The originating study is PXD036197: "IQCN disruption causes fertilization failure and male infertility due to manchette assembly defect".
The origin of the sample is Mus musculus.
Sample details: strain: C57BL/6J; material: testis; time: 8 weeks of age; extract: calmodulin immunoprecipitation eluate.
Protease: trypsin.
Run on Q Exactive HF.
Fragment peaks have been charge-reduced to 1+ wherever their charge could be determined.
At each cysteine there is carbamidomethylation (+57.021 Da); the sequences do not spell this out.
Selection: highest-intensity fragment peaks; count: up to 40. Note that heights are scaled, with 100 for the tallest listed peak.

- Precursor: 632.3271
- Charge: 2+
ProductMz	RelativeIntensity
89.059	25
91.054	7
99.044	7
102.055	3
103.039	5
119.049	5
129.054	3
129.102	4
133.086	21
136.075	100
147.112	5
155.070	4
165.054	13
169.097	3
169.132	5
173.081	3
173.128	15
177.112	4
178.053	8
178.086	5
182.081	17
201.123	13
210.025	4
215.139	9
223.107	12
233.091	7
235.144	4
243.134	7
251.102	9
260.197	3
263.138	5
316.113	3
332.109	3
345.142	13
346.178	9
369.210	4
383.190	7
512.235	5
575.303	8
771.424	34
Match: YSLEPVADELK - 99%
Modifications: none | Elemental formula: C57H90N12O20 | Theoretical neutral mass: 1262.6394 Da | Explained intensity: 60% | Bonds covered: 5 of 10 | Protein: Phosphoglycerate kinase 2 (Pgk2, P09041) | Taxon: Mus musculus | Neutral mass: 1262.640 Da
Explained peaks:
- y1, 147.112
- y2, 260.197
- y5, 575.303
- y7, 771.424
- b2, 251.102
- y1-H2O, 129.102
- b2-H2O, 233.091
- b3-H2O, 346.178
- a2, 223.107
- internal-SL-CO, 173.128
- internal-SL, 201.123
- internal-LE-CO, 215.139
- internal-LE, 243.134
- internal-ADE, 316.113
- internal-PVAD, 383.190
- internal-PVADE, 512.235
- E immonium, 102.055
- Y immonium, 136.075